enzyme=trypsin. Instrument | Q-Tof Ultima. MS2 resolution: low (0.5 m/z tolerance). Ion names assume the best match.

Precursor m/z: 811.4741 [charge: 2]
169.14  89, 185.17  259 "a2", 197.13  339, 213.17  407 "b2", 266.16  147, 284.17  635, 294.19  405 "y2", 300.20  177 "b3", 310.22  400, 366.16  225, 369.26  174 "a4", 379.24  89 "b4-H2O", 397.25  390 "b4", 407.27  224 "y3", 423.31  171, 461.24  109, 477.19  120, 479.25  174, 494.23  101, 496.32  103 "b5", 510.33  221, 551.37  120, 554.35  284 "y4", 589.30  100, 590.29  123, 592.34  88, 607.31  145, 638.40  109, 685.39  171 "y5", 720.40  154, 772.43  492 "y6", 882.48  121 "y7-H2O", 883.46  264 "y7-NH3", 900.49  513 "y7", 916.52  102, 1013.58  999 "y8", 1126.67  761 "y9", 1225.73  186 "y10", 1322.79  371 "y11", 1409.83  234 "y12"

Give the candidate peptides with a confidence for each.
LVSPVILQSMFIFK
Certainty: confident, 99%

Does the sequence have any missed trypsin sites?
None were missed.